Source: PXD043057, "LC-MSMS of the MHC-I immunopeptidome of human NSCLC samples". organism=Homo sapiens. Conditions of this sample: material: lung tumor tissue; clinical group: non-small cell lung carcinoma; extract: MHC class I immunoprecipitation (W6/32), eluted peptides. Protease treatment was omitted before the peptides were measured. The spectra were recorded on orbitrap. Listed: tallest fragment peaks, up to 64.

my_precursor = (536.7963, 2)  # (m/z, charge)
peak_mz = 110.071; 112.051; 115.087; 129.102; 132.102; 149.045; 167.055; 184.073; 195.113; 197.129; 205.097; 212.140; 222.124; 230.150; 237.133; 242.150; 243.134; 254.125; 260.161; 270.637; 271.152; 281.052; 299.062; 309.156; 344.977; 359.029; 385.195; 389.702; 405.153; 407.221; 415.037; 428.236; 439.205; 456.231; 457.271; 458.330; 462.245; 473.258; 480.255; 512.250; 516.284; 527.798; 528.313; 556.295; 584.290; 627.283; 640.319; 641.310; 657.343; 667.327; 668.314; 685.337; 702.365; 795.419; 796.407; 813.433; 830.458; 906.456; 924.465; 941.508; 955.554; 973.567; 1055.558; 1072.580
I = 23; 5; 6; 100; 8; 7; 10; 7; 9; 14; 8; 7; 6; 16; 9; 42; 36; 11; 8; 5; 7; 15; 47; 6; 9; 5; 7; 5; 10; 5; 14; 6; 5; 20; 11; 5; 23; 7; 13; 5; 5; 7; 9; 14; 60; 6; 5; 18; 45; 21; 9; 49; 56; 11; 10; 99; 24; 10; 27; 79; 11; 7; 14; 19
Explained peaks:
ion	m/z
y1	132.102
y2	260.161
b2	271.152
b3	385.195
b4	456.231
b5	584.290
b6	685.337
b7	813.433
b7 2+	407.221
y2-H2O	242.150
y2-NH3	243.134
b2-NH3	254.125
b4-NH3	439.205
b6-H2O	667.327
b6-NH3	668.314
b7-H2O	795.419
b7-NH3	796.407
b8-NH3	924.465
b8-H2O 2+	462.245
a4	428.236
a5	556.295
a6	657.343
parent	1072.580
TK-H2O internal	212.140
TK internal	230.150
Shortlist: {"NRNAQTKQL": "99%"}
Molecular formula: C43H77N17O15
Monoisotopic mass: 1071.5785 Da
Intensity explained: 48%
Backbone bonds with an ion: 7 of 8
From protein: CBY1-interacting BAR domain-containing protein 1 (CIBAR1, A1XBS5)
Taxon: Homo sapiens
Residues the ladder does not order: N1-R2